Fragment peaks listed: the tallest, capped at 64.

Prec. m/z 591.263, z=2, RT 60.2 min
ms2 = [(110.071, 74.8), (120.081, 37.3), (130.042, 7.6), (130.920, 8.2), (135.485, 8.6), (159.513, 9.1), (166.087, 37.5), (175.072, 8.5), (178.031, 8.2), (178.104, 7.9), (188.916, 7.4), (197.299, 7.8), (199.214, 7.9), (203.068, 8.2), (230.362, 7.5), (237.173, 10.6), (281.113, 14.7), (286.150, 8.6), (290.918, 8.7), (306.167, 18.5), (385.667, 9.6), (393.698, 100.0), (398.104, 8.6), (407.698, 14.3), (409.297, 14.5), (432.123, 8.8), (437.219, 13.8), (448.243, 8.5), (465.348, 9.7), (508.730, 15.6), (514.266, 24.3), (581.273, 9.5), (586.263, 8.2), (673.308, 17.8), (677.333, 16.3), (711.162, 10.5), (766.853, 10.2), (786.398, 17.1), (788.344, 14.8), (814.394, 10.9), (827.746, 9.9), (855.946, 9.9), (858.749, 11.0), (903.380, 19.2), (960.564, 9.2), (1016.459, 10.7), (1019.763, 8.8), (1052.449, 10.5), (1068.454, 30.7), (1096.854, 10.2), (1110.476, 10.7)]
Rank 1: LDERYHSDF (prob. 0.98)
Mods: none
Molecular formula: C52H72N14O18
Monoisotopic mass: 1180.5149 Da
Bonds covered: 6 of 8
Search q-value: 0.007
Protein: Scaffold attachment factor B1 (SAFB, Q15424)
Protein's organism: Homo sapiens
Annotated peaks:
166.087 y1 +F
281.113 y2 +D
1068.454 y8
514.266 b4
677.333 b5 +Y
814.394 b6 +H
407.698 b6^2
1016.459 b8 +SD
508.730 b8^2
786.398 a6
110.071 Imm-H
120.081 Imm-F

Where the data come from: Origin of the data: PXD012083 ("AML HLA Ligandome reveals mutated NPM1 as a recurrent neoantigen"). Species: Homo sapiens. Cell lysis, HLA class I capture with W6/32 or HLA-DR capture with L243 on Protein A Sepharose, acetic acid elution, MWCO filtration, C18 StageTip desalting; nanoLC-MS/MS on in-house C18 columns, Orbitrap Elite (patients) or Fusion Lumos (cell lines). The sample: material: peripheral blood mononuclear cells; clinical group: acute myeloid leukemia; extract: HLA-bound peptides (immunoprecipitation). Prep note: protease digestion skipped. For these spectra the fragmentation method was HCD.